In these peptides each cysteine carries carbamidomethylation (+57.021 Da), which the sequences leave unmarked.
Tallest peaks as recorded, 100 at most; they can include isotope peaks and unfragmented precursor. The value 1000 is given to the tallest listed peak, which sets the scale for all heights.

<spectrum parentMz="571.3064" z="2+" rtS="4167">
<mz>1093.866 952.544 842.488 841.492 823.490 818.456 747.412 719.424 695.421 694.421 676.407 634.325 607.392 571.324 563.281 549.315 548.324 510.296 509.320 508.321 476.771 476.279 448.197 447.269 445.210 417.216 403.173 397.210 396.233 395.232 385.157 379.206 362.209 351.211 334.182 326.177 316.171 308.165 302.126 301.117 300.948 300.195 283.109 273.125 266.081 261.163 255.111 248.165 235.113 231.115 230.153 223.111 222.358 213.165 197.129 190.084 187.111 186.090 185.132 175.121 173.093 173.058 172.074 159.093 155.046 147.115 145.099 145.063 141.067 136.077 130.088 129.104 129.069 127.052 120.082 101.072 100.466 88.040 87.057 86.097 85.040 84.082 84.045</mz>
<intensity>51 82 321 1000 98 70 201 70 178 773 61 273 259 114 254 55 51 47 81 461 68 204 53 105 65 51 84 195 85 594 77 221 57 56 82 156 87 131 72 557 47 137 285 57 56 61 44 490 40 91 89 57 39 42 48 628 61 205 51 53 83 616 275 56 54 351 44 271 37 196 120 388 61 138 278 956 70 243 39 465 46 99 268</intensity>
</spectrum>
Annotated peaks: y(1) = 147.115, y(2) = 248.165, y(3) = 395.232, y(4) = 508.321, y(5) = 607.392, y(6) = 694.421, y(7) = 841.492, b(2) = 173.058, b(3) = 301.117, y(1)-H2O = 129.104, y(1)-NH3 = 130.088, y(2)-H2O = 230.153, y(6)-H2O = 676.407, y(7)-H2O = 823.490, y(8)-H2O^2 = 476.279, y(8)-NH3^2 = 476.771, b(2)-H2O = 155.046, b(3)-H2O = 283.109, a(1) = 88.040, a(2) = 145.063, a(3) = 273.125, internal-GQ = 186.090, internal-SV = 187.111, internal-FS = 235.113, internal-LF = 261.163, internal-SVL = 300.195, internal-FSV-H2O = 316.171, internal-FSV = 334.182, internal-LFT = 362.209, internal-FSVL = 447.269, imm(Q-NH3) = 84.045, imm(K-NH3) = 84.082, imm(L/I) = 86.097, imm(Q) = 101.072, imm(F) = 120.082, y(3)+i = 396.233, y(4)+i = 509.320, y(6)+i = 695.421, y(7)+i = 842.488
Interpretation: DGQFSVLFTK
Estimated confidence: 99%
Formula: C53H80N12O16 | Theoretical neutral mass: 1140.5815 Da | Precursor mass error: +14.6 ppm | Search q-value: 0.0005 | Cleavage: one end was not made by the enzyme | Order not fixed by the main ion series: D1-G2

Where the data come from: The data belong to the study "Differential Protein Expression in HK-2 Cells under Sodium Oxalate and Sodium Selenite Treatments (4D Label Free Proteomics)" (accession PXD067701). The sample analysed here came from Homo sapiens. The sample: strain: HK-2; material: cells. Protease for the digest: trypsin. Instrument: Q Exactive, HCD.